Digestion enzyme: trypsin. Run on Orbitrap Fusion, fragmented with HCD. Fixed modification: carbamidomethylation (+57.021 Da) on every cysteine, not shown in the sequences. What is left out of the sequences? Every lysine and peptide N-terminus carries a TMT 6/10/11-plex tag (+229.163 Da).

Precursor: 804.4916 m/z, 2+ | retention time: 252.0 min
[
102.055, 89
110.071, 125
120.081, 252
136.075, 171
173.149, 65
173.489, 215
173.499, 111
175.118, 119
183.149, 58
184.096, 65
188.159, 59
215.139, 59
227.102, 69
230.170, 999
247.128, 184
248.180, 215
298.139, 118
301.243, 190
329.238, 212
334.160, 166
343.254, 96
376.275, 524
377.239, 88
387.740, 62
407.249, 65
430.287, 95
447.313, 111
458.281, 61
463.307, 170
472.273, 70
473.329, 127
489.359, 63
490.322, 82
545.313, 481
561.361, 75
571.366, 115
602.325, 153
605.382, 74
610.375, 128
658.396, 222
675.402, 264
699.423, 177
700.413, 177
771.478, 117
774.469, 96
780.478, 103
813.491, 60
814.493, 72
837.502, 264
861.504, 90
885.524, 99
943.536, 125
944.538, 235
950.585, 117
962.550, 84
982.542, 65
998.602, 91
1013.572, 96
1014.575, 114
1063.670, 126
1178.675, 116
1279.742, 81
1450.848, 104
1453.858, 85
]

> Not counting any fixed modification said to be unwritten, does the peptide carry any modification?
No, there is none to report.

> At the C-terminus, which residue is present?
Lysine, written K.

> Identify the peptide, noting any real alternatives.
VTDLLGGLFSK, 99%

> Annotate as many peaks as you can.
120.081 F immonium | 230.170 tag ion | 301.243 a1 | 329.238 b1 | 376.275 y1 | 430.287 b2 | 463.307 y2 | 545.313 b3 | 610.375 y3 | 658.396 b4 | 771.478 b5 | 780.478 y5 | 837.502 y6 | 885.524 b7 | 950.585 y7 | 998.602 b8 | 1063.670 y8 | 1279.742 y10

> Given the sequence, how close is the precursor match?
Calculation gives m/z 804.4923, hence an error of -0.8 ppm.

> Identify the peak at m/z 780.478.
At m/z 780.478 the ion is y5, which denotes the last 5 residues (GLFSK), charge 1+.

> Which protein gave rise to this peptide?
Mitochondrial import inner membrane translocase subunit TIM44 (TIMM44, A0A5G2R894), residues 285 to 295 (other genes whose proteins hold it: 10).